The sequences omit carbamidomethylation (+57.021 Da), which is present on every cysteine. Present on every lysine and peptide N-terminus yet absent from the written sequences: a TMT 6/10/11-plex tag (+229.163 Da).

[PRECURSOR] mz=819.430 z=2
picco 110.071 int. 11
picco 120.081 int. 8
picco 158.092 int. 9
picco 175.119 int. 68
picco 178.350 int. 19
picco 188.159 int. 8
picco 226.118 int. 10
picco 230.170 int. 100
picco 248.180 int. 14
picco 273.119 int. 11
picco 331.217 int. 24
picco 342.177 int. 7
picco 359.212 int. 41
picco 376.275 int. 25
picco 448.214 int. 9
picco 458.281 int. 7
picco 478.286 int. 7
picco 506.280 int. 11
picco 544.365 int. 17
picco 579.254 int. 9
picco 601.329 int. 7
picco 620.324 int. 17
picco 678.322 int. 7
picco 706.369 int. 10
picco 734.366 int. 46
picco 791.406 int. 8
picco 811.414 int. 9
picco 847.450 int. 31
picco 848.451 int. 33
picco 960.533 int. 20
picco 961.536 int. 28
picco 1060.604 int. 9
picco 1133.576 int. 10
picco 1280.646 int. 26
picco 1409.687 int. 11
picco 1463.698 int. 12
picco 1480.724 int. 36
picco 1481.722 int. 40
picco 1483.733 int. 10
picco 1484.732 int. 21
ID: EFNNLLVMGTDR (prob. 0.99)
Monoisotopic mass: 1636.8446 Da
From protein: Liprin-alpha-1 (PPFIA1, Q13136)
Position in protein: 1113-1124
Protein's organism: Homo sapiens
Neutral mass: 1636.845 Da
Order taken from the database: G9-D11
Assigned peaks: 120.081 imm F, 158.092 y1-NH3, 175.119 y1, 230.170 intact tag, 273.119 y2-NH3, 331.217 a1, 342.177 internal-NNL, 359.212 b1, 448.214 y4, 478.286 a2, 506.280 b2, 579.254 y5, 620.324 b3, 678.322 y6, 706.369 a4, 734.366 b4, 791.406 y7, 847.450 b5, 848.451 b5 13C, 960.533 b6

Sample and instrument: The study covers Homo sapiens and Mus musculus. The sample: material: patient-derived xenograft tumor; clinical group: ER-positive breast cancer; fraction: 05. Peptides were generated by digestion with trypsin. Spectra were acquired by HCD fragmentation; the instrument was LTQ Orbitrap.